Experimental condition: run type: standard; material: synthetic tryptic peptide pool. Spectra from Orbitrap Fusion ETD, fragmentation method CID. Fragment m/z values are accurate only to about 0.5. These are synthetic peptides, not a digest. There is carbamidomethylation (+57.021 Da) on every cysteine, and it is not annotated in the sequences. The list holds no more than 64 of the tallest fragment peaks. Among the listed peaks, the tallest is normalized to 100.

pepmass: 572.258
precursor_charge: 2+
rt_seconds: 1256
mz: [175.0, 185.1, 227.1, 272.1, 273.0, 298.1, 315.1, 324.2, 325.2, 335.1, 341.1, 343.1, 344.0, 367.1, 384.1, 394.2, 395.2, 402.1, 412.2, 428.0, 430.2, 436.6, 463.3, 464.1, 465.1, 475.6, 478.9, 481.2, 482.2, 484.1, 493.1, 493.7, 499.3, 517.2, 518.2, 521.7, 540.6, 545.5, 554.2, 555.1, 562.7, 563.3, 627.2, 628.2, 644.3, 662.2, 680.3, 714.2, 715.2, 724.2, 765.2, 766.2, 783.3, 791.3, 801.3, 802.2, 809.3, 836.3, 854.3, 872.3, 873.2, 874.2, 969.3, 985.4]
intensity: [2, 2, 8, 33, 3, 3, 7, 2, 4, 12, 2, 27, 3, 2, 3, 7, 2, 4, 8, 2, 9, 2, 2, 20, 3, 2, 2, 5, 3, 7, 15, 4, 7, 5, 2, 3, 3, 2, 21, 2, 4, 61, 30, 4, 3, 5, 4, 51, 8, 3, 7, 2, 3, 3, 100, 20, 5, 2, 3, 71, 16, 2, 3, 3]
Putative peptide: TGLASSYECR
Reliability: 99%
Also possible: none close
PTMs: only the fixed ones; Formula: C46H74N14O18S; Backbone bonds with an ion: 9 of 9; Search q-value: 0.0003
Assignments:
mz,ion
801.3,y6
872.3,y7
563.3,p-H2O 2+
714.2,y5
272.1,b3
627.2,y4
343.1,b4
802.2,y6 isotope
464.1,y3
873.2,y7 isotope
493.1,y8 2+
335.1,y2
430.2,b5
412.2,b5-H2O
715.2,y5 isotope
499.3,b6-H2O
315.1,a4
662.2,b7-H2O
517.2,b6
809.3,b8
402.1,a5
325.2,b4-H2O
680.3,b7
628.2,y4 isotope
985.4,y8
854.3,y7-H2O
783.3,y6-H2O
791.3,b8-H2O
465.1,y3 isotope
521.7,y9 2+
969.3,b9
518.2,b6 isotope
175.0,y1